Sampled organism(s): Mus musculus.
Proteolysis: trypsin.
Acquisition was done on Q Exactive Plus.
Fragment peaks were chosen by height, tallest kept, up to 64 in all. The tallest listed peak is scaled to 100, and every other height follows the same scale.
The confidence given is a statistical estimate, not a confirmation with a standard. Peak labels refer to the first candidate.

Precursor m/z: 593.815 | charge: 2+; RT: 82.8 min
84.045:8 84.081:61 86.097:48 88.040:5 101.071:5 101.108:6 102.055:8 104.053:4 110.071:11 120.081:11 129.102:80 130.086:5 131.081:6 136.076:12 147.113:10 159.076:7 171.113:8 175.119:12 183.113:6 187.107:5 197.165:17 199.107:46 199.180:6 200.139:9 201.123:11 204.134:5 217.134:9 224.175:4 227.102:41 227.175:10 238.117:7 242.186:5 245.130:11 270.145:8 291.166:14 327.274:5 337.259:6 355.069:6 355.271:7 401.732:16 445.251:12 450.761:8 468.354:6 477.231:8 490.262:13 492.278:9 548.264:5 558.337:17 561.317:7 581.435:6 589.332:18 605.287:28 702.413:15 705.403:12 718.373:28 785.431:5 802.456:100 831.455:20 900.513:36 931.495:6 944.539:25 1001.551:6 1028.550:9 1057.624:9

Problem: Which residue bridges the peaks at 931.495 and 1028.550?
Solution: A difference of 97.055 is observed; it matches proline (P), residue mass 97.053.

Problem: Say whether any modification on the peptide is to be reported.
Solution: None to report.

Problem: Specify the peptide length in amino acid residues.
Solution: 11 residues in total.

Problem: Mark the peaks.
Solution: y1 = 175.119, y4 = 445.251, y5 = 558.337, y6 = 705.403, y7 = 802.456, y7^2 = 401.732, y8 = 931.495, y9 = 1028.550, b2 = 159.076, y7-NH3 = 785.431, b3-H2O = 238.117, a2 = 131.081, imm E-H2O = 84.045, imm L/I = 86.097, imm Q = 101.071, imm E = 102.055, imm F = 120.081

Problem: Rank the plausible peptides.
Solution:
1. GTPEPFLAQAR	very strong, 99%

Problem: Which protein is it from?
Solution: Rho GTPase-activating protein 39 (Arhgap39, P59281), residues 541 to 551.

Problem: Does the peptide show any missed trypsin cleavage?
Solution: No.

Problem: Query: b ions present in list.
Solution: b2.

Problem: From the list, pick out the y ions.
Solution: y1, y4, y5, y6, y7, y8 and y9.